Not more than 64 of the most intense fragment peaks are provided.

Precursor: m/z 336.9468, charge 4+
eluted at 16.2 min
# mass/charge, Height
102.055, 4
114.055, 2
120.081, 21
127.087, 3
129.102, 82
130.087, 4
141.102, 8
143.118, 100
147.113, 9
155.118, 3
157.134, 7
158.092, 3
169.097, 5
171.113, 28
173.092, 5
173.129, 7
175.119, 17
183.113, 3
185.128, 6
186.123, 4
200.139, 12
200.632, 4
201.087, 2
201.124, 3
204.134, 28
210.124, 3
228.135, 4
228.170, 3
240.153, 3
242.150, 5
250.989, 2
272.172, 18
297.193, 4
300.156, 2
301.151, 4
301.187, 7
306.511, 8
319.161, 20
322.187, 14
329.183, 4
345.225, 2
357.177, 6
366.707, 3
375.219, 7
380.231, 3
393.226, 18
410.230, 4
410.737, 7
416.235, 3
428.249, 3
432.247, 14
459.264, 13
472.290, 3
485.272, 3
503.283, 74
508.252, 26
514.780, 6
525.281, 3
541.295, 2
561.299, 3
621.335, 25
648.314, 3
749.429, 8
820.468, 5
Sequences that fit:
1) VKAEPAKIDAFR (99%)
Molecular formula: C61H101N17O17
Theoretical neutral mass: 1343.7561 Da
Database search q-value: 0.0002
Organism: Mus musculus
Precursor neutral mass: 1343.758 Da
Stretches of unproven order: V1-K2, A3-E4
Assigned peaks:
mz,ion
175.119,y1+
322.187,y2+
393.226,y3+
508.252,y4+
621.335,y5+
749.429,y6+
375.219,y6++
820.468,y7+
410.737,y7++
459.264,y8++
306.511,y8+++
228.170,b2+
428.249,b4+
242.150,b7+++
158.092,y1-NH3+
366.707,y6-NH3++
514.780,y9-H2O++
141.102,b3-H2O++
297.193,internal-PAK
300.156,internal-IDA
329.183,internal-KAE
102.055,imm(E)
120.081,imm(F)

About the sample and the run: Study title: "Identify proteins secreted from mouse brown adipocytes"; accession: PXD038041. Sample origin: Mus musculus. The study looked for proteins secreted by brown adipocytes that could drive browning of white fat. Serum-free conditioned medium from differentiated immortalized mouse brown adipocytes was concentrated and profiled by gel-based LC-MS/MS proteomics to catalogue secreted proteins. The enzyme used for digestion was trypsin. Measurements were performed with Q Exactive as the instrument.